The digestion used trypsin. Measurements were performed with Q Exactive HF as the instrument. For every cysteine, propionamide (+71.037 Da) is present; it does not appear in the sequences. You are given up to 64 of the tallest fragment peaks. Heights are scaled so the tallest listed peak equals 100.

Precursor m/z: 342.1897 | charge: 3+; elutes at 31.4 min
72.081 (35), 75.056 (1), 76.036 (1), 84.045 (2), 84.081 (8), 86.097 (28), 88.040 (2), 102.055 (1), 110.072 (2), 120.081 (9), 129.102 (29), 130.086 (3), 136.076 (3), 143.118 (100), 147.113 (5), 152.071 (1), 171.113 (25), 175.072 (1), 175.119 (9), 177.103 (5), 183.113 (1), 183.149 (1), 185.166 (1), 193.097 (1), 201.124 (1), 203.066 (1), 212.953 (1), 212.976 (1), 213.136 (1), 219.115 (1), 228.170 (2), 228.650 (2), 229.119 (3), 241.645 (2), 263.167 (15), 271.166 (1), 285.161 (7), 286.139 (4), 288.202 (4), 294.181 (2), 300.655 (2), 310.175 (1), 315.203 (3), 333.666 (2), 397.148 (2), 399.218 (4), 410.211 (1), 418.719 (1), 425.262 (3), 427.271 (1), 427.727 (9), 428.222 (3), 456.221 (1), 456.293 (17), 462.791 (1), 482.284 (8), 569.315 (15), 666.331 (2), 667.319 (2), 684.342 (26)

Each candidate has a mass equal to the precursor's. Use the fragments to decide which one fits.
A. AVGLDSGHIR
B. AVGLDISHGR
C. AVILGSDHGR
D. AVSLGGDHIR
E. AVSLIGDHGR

Candidate A. In terms of matched b and y ions, the counts are 12 for A, 7 for B, 3 for C, 6 for D and 3 for E.

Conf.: 99%
Assignments:
* 72.081 = Imm-V
* 86.097 = Imm-L/I
* 88.040 = Imm-D
* 110.072 = Imm-H
* 143.118 = a2+
* 171.113 = b2+
* 175.072 = internal-DS-CO
* 175.119 = y1+
* 201.124 = internal-LD-CO
* 203.066 = internal-DS
* 213.136 = y3++
* 229.119 = internal-LD
* 241.645 = y4++
* 285.161 = y5++
* 286.139 = internal-GLD
* 288.202 = y2+
* 333.666 = y6-H2O++
* 397.148 = internal-DSGH
* 399.218 = y7++
* 418.719 = y8-H2O++
* 425.262 = y3+
* 427.727 = y8++
* 482.284 = y4+
* 569.315 = y5+
* 666.331 = y6-H2O+
* 667.319 = y6-NH3+
* 684.342 = y6+